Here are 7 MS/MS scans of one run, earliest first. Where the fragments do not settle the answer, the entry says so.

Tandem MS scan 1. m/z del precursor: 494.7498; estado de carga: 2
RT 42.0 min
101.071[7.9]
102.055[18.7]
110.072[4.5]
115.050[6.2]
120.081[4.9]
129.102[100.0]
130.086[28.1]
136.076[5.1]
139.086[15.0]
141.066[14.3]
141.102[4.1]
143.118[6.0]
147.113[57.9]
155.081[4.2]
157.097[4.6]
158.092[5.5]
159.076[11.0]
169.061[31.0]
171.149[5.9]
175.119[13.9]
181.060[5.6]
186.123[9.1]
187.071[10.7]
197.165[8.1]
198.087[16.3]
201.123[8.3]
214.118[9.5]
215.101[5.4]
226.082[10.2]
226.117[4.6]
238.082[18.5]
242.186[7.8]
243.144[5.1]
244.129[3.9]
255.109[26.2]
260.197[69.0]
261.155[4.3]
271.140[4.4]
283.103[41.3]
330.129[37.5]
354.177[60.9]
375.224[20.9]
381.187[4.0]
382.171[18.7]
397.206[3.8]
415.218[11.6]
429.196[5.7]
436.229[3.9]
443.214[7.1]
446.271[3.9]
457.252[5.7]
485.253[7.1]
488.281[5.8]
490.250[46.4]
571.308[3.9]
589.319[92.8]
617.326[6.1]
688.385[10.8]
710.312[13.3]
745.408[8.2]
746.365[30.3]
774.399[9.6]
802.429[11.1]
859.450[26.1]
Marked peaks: a1 102.06, GG internal 115.05, y1-H2O 129.10, y1-NH3 130.09, y1 147.11, GV internal 157.10, a2 159.08, b2-H2O 169.06, b2 187.07, GGV internal 214.12, VD internal 215.10, b3-H2O 226.08, y2-H2O 242.19, y2 260.20, GGGV internal 271.14, b4-H2O 283.10, VDD internal 330.13, y3 375.22, b5-H2O 382.17, VVDD internal 429.20, VDDI internal 443.21, y4 490.25, y5-H2O 571.31, y5 589.32, y6 688.39, y7 745.41, y8 802.43, y9 859.45
Best match: Q[Deamidated]GGGVVDDIK (confident)
Mods: deamidation on Q1 | Measured neutral mass: 987.485 Da | Order taken from the database: none

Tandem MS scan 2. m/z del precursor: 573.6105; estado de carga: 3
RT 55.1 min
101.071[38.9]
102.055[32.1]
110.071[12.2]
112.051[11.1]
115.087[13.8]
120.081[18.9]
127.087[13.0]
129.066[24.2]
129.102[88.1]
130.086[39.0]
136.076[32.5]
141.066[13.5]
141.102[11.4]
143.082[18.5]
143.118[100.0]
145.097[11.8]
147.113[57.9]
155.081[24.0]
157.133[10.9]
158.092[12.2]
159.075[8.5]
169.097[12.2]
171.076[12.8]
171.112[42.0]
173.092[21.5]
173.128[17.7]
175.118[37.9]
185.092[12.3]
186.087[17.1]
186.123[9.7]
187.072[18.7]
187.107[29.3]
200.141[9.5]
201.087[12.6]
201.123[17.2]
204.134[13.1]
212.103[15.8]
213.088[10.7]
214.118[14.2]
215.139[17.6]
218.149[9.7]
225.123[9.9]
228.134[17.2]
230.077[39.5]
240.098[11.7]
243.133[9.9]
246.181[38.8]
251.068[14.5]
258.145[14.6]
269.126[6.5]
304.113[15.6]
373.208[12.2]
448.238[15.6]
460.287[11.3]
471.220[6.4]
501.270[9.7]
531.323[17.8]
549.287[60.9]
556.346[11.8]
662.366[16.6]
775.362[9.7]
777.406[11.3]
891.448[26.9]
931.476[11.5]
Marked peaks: Imm-Q 101.07, y1-H2O 129.10, y1-NH3 130.09, a2 143.12, y1 147.11, b2 171.11, y2 246.18, a3 258.15, TSD internal 304.11, y4 448.24, b5 471.22, y5 549.29, y6 662.37, y8 891.45
Best match: AVDNAGQTANN[Deamidated]ITSDVK (leaning); else AVDNAGQTAN[Deamidated]NITSDVK (doubtful)
Protein: Antifreeze protein (D9Q98_007846, A0A9D4THN4) | Residues: 249-265 | Measured neutral mass: 1717.810 Da

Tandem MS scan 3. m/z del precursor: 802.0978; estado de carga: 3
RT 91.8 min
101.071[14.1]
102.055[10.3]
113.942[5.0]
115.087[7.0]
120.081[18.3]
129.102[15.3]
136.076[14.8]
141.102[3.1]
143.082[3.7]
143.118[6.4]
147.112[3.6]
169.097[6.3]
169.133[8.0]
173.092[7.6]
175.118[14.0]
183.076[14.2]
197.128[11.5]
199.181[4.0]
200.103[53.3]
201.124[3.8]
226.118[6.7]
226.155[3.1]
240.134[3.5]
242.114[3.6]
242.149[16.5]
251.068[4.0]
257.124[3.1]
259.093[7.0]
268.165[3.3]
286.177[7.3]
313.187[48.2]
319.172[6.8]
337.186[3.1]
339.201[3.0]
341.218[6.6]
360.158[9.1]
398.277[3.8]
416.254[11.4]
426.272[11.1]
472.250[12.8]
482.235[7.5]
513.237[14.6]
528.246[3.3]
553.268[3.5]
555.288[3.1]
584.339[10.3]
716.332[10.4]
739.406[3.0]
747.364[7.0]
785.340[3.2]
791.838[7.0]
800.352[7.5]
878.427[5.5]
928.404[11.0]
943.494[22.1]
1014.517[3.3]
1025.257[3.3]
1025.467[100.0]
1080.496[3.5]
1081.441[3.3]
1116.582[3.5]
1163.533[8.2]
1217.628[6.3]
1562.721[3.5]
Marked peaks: Imm-E 102.06, a2 115.09, y1-H2O 129.10, b2 143.08, y1 147.11, b3 242.15, b4 341.22, y4 416.25, y9++ 472.25, y6 584.34, y7 747.36, y9 943.49, y10 1014.52
Best match: AAVVADPKPVLEEAAPVM[Dioxidation]PAPATK (tentative)
Measured neutral mass: 2403.272 Da

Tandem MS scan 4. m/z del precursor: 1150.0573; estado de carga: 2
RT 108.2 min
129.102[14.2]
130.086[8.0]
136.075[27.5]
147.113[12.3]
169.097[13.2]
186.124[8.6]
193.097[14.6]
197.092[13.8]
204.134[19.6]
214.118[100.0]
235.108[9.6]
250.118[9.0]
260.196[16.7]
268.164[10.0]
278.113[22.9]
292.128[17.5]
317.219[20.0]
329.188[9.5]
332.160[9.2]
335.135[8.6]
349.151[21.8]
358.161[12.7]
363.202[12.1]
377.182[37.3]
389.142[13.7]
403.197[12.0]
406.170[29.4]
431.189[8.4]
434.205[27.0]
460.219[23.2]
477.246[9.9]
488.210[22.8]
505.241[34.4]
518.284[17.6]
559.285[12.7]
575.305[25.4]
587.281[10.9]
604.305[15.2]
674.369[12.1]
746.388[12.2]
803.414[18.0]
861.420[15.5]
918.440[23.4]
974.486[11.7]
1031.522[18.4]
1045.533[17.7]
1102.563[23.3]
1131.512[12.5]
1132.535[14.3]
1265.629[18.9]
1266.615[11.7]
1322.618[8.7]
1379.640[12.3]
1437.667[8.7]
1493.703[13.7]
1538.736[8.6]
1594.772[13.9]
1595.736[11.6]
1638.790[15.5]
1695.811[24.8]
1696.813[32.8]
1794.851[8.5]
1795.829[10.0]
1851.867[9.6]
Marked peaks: y1-H2O 129.10, y1-NH3 130.09, Imm-Y 136.08, y1 147.11, a2 186.12, b2-NH3 197.09, b2 214.12, YA internal 235.11, NY-CO internal 250.12, y2 260.20, NY internal 278.11, YAG internal 292.13, NYA internal 349.15, LDE internal 358.16, b3 377.18, NYAG internal 406.17, b4-NH3 431.19, a5 477.25, b5-NH3 488.21, b5 505.24, y4 575.31, b6-NH3 587.28, b6 604.31, y5 674.37, y6 803.41, y7 918.44, y8 1031.52, y9 1102.56, y10 1265.63, y12 1493.70, y13 1594.77, y14 1695.81, y14 M+1 1696.81, y15 1794.85, y16 1851.87
Best match: VNYAGVTTNNYALDEVEE[Carbamidomethyl]LK (doubtful); else VNYAGVTTNNYALDEVE[Carbamidomethyl]ELK (doubtful)
Measured neutral mass: 2298.100 Da

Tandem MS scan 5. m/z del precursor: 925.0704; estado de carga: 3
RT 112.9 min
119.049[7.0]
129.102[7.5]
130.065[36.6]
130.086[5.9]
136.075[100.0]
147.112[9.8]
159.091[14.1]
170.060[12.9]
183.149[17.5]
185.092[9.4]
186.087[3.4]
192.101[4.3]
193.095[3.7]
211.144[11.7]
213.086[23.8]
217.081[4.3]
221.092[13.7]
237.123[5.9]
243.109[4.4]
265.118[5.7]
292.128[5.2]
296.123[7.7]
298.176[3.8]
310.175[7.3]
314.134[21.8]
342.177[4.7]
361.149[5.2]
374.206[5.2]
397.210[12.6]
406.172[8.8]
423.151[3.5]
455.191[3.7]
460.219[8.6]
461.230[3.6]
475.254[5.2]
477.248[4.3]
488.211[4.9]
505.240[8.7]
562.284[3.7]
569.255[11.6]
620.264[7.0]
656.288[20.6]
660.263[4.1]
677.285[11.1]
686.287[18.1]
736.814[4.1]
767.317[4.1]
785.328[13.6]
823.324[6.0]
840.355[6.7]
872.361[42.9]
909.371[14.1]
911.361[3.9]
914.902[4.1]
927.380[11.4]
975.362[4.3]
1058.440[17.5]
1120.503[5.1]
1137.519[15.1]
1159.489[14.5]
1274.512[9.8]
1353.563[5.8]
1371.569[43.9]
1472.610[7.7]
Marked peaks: y1-H2O 129.10, y1-NH3 130.09, Imm-Y 136.08, y1 147.11, Imm-W 159.09, PI-CO internal 183.15, SP internal 185.09, AN internal 186.09, a2 193.10, PI internal 211.14, PD internal 213.09, DT internal 217.08, b2 221.09, YT-CO internal 237.12, GAN internal 243.11, YT internal 265.12, b3 292.13, TPD-H2O internal 296.12, SPI internal 298.18, y2 310.18, TPD internal 314.13, GANV internal 342.18, PIY internal 374.21, y3 397.21, b4 406.17, DGYS internal 423.15, PIYT internal 475.25, a5 477.25, b5-NH3 488.21, b5 505.24, y5 569.26, b6 620.26, y6 656.29, b7-NH3 660.26, b7 677.29, y12++ 686.29, y13++ 736.81, y7-H2O 767.32, y7 785.33, b8-NH3 823.32, b8 840.36, y8 872.36, b9-H2O 909.37, y16-NH3++ 914.90, b9 927.38, y9 1058.44, b11 1137.52, y10 1159.49, y11 1274.51, y12-H2O 1353.56, y12 1371.57, y13 1472.61
Best match: YGANVDGYSPIYTPDTWSESGDSYK selected as M+1 (confident)
Mods: none | Protein: Photosystem II 10 kDa polypeptide, chloroplastic (D9Q98_000259, A0A9D4Z1N8) | Residues: 87-111 | Measured neutral mass: 2772.189 Da (M+1 peak) | Order taken from the database: Y1-G2, P10-I11, G21-D22

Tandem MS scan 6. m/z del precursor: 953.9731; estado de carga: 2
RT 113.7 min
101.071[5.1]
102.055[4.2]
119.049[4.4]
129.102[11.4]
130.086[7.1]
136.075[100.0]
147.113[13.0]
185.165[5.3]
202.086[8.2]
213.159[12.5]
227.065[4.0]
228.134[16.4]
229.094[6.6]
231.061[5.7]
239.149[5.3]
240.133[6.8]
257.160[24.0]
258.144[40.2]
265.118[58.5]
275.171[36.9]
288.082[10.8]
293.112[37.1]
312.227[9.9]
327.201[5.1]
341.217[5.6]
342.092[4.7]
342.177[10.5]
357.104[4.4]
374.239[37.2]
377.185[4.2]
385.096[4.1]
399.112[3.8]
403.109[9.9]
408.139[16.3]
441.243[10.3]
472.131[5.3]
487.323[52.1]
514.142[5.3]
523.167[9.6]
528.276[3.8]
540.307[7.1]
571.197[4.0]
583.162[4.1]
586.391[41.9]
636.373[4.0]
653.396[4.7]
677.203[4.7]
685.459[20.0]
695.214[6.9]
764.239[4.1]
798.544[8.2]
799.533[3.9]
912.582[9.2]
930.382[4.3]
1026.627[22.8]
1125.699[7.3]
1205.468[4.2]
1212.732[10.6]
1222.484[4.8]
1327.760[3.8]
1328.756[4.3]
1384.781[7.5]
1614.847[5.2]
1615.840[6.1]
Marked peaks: Imm-Q 101.07, Imm-E 102.06, y1-H2O 129.10, y1-NH3 130.09, Imm-Y 136.08, y1 147.11, LV-CO internal 185.17, LV internal 213.16, NL internal 228.13, NN internal 229.09, DN[Deamidated] internal 231.06, y2-H2O 257.16, y2-NH3 258.14, a2 265.12, y2 275.17, DN[Deamidated]G internal 288.08, b2 293.11, LVV internal 312.23, NLV internal 327.20, LVQ internal 341.22, NNL internal 342.18, y3 374.24, DN[Deamidated]GD internal 403.11, b3 408.14, VNNL internal 441.24, y4 487.32, b4 523.17, y5 586.39, b6-H2O 677.20, y6 685.46, b6 695.21, b7-H2O 764.24, y7 798.54, y8 912.58, y9 1026.63, y10 1125.70, b11-NH3 1205.47, y11 1212.73, b11 1222.48, y12 1327.76, y12 M+1 1328.76, y13 1384.78
Best match: YEDN[Deamidated]GDSVNNLVVLVQK (confident)
Mods: deamidation on N4 | Protein: PsbP C-terminal domain-containing protein (D9Q98_003781, A0A9D4YXG9) | Residues: 110-126 | Measured neutral mass: 1905.932 Da | Order taken from the database: Y1-E2

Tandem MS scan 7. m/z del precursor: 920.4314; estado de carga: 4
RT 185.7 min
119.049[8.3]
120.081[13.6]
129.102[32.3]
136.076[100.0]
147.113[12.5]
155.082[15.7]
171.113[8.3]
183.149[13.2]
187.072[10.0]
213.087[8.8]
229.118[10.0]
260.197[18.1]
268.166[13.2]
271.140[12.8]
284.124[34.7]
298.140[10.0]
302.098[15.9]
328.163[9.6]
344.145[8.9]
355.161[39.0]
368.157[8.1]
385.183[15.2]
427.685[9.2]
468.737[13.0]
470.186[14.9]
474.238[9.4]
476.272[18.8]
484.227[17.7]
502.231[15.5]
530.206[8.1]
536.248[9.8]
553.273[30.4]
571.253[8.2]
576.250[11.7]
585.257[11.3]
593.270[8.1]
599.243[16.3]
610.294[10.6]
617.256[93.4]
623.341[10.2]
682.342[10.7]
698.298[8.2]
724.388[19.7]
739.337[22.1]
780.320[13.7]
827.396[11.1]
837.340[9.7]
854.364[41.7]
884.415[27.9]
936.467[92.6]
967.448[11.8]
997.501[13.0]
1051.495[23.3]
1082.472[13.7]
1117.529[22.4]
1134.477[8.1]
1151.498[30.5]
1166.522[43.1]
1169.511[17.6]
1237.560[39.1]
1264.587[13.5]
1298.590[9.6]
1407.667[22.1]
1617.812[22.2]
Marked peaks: Imm-F 120.08, a1 129.10, Imm-Y 136.08, y1 147.11, GP internal 155.08, LG internal 171.11, GE internal 187.07, DP internal 213.09, DL internal 229.12, y2 260.20, PLG internal 268.17, b2 271.14, PGE internal 284.12, GED internal 302.10, b3 328.16, DLD internal 344.15, PAGE internal 355.16, b4-NH3 368.16, b4 385.18, y8++ 468.74, PAGED internal 470.19, y4 476.27, PGEAF internal 502.23, b6-NH3 536.25, b6 553.27, b7-NH3 593.27, b7 610.29, PGEAFD internal 617.26, y5 623.34, y6 724.39, b8 739.34, b9-NH3 837.34, b9 854.36, y8 936.47, b10 967.45, y9 1051.50, b11 1082.47, y21++ 1117.53, b12-H2O 1151.50, y10 1166.52, b12 1169.51, y11 1237.56, b13-H2O 1264.59, y13 1407.67, y15 1617.81
Best match: [Carbamidomethyl]-VNGGPAGEDLDSLYPGEAFDPLGLADDPDTFSELK (tentative)
Measured neutral mass: 3677.696 Da

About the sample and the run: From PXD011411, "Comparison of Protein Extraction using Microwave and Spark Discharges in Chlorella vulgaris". Sample origin: Chlorella vulgaris. Sample conditions: material: whole cells; treatment: spark discharge; extract: pellet; time: directly processed. Enzymatic digestion was performed using trypsin. Spectra were acquired by HCD fragmentation; the instrument was Q Exactive.